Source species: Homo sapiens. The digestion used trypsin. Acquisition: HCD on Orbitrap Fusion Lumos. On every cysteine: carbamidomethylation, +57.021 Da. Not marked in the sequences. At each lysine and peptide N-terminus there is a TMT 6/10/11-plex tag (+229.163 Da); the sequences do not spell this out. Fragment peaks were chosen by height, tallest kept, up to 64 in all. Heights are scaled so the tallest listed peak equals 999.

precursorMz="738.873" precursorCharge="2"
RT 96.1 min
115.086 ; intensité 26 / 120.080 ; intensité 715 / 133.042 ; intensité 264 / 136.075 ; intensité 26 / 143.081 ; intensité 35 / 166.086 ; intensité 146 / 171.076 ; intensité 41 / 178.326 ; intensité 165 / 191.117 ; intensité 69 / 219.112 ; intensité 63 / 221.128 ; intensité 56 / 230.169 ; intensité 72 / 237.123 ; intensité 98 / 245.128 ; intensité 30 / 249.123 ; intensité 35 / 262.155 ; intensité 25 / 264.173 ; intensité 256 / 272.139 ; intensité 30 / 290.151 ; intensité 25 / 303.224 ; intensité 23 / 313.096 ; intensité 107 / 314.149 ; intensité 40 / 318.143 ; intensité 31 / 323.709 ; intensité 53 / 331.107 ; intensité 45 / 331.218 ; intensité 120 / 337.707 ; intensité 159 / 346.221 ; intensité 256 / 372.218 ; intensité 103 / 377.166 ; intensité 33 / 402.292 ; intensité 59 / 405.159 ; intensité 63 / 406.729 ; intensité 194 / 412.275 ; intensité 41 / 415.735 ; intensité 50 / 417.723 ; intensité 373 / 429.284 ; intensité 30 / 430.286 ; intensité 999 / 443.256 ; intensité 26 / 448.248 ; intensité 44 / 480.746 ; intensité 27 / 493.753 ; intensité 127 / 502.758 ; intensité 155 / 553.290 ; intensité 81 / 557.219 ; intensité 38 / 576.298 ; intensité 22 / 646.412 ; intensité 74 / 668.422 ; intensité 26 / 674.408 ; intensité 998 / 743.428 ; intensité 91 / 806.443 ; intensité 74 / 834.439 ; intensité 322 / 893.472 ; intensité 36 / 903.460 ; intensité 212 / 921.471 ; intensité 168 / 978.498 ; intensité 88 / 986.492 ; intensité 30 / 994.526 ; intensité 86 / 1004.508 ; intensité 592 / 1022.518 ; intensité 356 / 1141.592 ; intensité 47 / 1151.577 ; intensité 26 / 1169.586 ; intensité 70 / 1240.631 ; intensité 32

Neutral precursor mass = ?
Result 1475.731 Da; calc: (m/z − 1.00728) × 2.

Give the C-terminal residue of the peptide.
F, phenylalanine.

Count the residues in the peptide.
11 residues in total.

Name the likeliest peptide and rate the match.
TVPFCSTFAAF
Reliability: very high, 99%

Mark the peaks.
{"430.286": "b2", "674.408": "b4", "120.080": "imm F", "1004.508": "b7-H2O", "1022.518": "b7", "834.439": "b5", "133.042": "imm C(cam)", "903.460": "b6-H2O", "921.471": "b6", "166.086": "y1", "331.218": "b1", "237.123": "y2", "994.526": "a7", "806.443": "a5", "646.412": "a4", "230.169": "whole tag", "1169.586": "b8", "219.112": "y2-H2O", "405.159": "int PFC", "402.292": "a2", "221.128": "int TF-CO", "1141.592": "a8", "412.275": "b2-H2O", "893.472": "a6", "249.123": "int TF", "143.081": "int AA", "1240.631": "b9", "245.128": "int PF", "1151.577": "b8-H2O", "115.086": "int AA-CO", "290.151": "y3-H2O", "303.224": "a1"}